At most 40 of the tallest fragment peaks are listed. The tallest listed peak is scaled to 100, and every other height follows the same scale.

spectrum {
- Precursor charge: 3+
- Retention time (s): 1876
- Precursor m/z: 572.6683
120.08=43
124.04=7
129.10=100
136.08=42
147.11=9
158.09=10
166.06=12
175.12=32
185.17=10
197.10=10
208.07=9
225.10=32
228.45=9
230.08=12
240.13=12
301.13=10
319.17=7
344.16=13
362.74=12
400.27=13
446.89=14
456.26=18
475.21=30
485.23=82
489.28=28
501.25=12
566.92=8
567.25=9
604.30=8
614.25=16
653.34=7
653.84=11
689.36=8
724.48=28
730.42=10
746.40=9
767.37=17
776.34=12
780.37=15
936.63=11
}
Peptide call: NDVTNHVVLPVKPKR (probable)
Chemical formula: C76H130N24O21
Calculated mass: 1714.9842 Da
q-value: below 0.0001
Assigned peaks: 158.09 -> y1-NH3, 175.12 -> y1, 230.08 -> b2, 362.74 -> y6++, 400.27 -> y3, 724.48 -> y6, 936.63 -> y8
Probably co-isolated: FDDRGRSDYDGIGSR (3+, m/z 572.60): 319.17 -> y3, 489.28 -> y5, 604.30 -> y6, 767.37 -> y7

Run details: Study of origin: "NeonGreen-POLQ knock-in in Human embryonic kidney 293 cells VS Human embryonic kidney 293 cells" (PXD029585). The sample material stems from Homo sapiens. Peptides were generated by digestion with trypsin. Mass spectrometer Orbitrap Exploris 480, fragmentation HCD.